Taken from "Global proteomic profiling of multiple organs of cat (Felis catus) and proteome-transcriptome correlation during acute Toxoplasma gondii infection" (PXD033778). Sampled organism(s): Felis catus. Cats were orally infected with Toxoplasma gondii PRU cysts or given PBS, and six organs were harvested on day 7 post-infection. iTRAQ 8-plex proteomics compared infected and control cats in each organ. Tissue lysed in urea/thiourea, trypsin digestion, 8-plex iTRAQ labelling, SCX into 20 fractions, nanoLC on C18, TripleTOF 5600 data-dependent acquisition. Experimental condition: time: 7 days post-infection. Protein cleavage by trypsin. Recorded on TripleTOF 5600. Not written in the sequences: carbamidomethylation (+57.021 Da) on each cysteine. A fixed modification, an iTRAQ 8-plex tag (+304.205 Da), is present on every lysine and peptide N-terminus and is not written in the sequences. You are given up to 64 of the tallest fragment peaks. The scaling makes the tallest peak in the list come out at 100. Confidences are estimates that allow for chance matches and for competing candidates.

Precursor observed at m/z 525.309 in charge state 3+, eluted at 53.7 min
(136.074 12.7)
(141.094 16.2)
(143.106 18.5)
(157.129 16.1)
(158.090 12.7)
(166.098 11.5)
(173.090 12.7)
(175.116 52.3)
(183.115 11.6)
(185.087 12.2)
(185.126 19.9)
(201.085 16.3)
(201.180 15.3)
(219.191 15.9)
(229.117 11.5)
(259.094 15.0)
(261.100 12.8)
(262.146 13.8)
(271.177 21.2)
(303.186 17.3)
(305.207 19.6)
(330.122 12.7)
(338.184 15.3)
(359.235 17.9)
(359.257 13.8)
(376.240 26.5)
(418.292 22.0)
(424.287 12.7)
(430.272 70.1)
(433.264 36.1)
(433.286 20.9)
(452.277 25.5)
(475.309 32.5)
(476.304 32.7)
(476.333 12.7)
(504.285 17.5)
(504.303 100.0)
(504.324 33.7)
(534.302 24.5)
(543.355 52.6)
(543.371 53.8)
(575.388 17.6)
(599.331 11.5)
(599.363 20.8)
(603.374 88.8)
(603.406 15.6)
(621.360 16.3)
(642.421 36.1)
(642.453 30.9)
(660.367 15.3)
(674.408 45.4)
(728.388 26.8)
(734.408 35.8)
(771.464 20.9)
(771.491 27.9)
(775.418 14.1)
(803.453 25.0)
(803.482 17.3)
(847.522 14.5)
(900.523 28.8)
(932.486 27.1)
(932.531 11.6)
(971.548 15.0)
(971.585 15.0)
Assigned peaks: y1 (175.116), y3 (359.235), y4 (430.272), y5 (543.355), y6 (642.421), y7 (771.464), y8 (900.523), y9 (971.548), b1 (376.240), b2 (433.264), b3 (504.303), b4 (603.374), b5 (674.408), b6 (803.453), b7 (932.486), y1-NH3 (158.090), y2-NH3 (271.177), a3 (476.304), internal-AE-CO (173.090), internal-LA (185.126), internal-AE (201.085), internal-EV (229.117), intact tag (305.207)
Candidates, best first:
  AGAVAEEVLAAIR (0.99)
PTMs: only the fixed ones
Calculated mass: 1572.9142 Da
Matched intensity: 50%
Cleavages seen: 11 of 12
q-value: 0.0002
Neutral mass: 1572.905 Da
Residues the ladder does not order: A11-I12